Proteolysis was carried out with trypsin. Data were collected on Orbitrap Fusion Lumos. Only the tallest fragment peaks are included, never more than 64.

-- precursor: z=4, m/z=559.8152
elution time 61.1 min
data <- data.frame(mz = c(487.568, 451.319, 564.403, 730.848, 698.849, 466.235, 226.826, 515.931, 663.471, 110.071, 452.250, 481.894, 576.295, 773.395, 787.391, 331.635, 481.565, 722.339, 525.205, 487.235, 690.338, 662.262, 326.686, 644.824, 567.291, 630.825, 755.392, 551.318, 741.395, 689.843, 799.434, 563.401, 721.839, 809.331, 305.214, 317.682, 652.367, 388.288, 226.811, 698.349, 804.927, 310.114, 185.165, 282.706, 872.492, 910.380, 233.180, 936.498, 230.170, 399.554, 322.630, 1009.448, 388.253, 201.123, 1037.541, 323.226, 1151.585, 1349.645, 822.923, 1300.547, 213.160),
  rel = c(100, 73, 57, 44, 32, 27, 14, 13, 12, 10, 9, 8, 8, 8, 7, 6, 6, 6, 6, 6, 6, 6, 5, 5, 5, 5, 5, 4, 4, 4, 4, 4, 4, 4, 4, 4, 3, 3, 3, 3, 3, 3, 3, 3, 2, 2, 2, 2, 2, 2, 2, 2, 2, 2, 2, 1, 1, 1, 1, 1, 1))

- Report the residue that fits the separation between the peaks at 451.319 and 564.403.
  The residue matching the gap of 113.084 is leucine or isoleucine (L/I), residue mass 113.084.

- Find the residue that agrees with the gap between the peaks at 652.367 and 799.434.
  The residue matching the gap of 147.067 is phenylalanine (F), residue mass 147.068.

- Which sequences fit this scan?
    (+304.21)-M(+15.99)VTFHTNHGDIVIK(+304.21) - almost certain, 99%

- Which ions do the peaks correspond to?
  110.071 is imm(H), 185.165 is int IV-CO, 201.123 is int VT, 213.160 is int IV, 282.706 is y2(2+), 305.214 is intact tag, 310.114 is int HGD, 451.319 is y1, 452.250 is b1, 487.568 is b10(3+), 551.318 is b2, 564.403 is y2, 567.291 is b7-H2O(2+), 576.295 is b7(2+), 644.824 is b8(2+), 652.367 is b3, 663.471 is y3, 721.839 is b10-H2O(2+), 722.339 is b10-NH3(2+), 730.848 is b10(2+), 787.391 is b11(2+), 799.434 is b4, 872.492 is b5-CH4SO, 936.498 is b5, 1037.541 is b6, 1151.585 is b7

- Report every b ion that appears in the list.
  b1, b2, b3, b4, b5, b6, b7, b8, b10 and b11.